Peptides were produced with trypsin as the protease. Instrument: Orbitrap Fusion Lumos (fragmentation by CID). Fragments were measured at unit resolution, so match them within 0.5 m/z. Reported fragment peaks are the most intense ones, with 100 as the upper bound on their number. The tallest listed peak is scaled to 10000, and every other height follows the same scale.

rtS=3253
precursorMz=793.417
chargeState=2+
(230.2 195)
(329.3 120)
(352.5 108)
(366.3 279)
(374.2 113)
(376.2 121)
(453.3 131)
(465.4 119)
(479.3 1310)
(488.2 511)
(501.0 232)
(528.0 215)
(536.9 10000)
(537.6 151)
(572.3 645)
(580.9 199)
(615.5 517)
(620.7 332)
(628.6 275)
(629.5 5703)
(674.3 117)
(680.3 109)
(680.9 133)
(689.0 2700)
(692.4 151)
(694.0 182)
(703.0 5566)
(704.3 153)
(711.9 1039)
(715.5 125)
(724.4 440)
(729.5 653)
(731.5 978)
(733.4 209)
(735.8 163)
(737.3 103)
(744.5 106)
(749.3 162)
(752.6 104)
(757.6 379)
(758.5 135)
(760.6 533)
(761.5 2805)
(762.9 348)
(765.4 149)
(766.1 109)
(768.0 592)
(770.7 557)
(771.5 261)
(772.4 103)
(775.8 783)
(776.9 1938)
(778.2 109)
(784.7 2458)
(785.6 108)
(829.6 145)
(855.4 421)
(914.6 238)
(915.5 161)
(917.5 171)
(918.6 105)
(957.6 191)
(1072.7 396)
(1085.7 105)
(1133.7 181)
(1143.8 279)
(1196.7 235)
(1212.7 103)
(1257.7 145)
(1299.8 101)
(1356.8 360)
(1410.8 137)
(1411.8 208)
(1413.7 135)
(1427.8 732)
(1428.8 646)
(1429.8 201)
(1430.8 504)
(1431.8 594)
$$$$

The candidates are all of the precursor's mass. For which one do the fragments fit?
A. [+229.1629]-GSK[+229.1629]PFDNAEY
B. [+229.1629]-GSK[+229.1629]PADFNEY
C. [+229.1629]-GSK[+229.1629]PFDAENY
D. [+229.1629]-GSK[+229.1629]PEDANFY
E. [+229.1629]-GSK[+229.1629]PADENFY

Selected: D, [+229.1629]-GSK[+229.1629]PEDANFY.

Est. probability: 0.99
Matched peaks: b6²⁺ 536.9; y5 629.5; b9²⁺ 703.0; precursor-H2O²⁺ 784.7; b5²⁺ 479.3; b3 731.5; y7 855.4; b6 1072.7; b7 1143.8